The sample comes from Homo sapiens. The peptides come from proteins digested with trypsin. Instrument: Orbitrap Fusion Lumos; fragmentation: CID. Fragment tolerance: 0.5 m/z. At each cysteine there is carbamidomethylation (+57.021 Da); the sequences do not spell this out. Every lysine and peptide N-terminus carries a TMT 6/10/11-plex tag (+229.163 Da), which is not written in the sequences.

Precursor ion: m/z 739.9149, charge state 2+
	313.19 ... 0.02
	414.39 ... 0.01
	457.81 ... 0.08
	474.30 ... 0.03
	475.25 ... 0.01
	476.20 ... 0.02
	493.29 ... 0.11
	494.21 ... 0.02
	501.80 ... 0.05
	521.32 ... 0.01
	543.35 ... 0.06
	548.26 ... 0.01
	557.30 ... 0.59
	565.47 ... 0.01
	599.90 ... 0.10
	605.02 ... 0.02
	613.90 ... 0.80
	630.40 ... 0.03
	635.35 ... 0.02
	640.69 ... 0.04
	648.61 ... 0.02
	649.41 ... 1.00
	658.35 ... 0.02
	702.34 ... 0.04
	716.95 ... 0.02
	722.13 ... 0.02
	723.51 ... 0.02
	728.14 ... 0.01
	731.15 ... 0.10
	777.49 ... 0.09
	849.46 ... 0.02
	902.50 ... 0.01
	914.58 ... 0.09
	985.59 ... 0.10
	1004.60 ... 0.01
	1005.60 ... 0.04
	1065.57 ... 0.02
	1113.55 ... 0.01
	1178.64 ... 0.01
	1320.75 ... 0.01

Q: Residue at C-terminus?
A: Y (tyrosine).

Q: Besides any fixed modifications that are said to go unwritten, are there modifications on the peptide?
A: No modifications to list.

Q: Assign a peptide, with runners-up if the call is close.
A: SLSLFHAQLAY
Match confidence: very strong

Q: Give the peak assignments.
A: 702.34: y6, 630.40: b4, 777.49: b5, 914.58: b6, 457.81: b6(2+), 985.59: b7, 493.29: b7(2+), 557.30: b8(2+), 613.90: b9(2+), 649.41: b10(2+), 731.15: parent-18(2+)